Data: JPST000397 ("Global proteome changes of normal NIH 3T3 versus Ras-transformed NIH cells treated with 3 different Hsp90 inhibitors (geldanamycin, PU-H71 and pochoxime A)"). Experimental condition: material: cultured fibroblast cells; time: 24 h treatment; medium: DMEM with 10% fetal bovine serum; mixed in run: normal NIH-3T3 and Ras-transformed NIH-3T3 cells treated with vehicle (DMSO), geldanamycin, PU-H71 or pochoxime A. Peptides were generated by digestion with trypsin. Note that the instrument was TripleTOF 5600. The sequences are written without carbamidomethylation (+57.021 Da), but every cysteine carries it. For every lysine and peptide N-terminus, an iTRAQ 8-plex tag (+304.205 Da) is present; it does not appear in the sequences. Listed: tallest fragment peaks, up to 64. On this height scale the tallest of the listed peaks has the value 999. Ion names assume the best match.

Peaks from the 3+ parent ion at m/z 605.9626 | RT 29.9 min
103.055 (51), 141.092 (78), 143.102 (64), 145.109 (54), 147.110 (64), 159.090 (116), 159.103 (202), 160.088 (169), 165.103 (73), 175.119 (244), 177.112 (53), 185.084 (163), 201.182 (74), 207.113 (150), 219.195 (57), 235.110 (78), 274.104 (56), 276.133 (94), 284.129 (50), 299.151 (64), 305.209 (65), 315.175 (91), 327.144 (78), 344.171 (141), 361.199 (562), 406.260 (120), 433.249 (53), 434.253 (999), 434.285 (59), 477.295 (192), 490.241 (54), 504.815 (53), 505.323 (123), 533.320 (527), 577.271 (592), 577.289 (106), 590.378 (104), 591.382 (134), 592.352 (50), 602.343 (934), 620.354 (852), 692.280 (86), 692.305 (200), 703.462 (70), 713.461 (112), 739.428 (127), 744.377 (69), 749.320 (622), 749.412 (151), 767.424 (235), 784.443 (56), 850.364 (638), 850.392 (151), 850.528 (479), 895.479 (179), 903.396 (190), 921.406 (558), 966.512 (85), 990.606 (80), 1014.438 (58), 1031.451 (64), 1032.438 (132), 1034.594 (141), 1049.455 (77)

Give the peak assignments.
175.12: y1 +R, 361.20: y2 +W, 490.24: y3 +E, 577.27: y4 +S, 692.31: y5 +D, 749.32: y6 +G, 850.36: y7 +T, 921.41: y8 +A, 1049.46: y9 +Q, 434.25: b1 +E, 533.32: b2 +V, 620.35: b3 +S, 767.42: b4 +F, 895.48: b5 +Q, 966.51: b6 +A, 344.17: y2-NH3, 903.40: y8-H2O, 1031.45: y9-H2O, 1032.44: y9-NH3, 602.34: b3-H2O, 749.41: b4-H2O, 406.26: a1, 505.32: a2, 592.35: a3, 739.43: a4, 274.10: internal TGD, 276.13: internal FQ, 159.09: imm(W), 305.21: intact tag

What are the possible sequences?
{"EVSFQATGDSEWR": "99%"}

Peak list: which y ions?
y1, y2, y3, y4, y5, y6, y7, y8 and y9.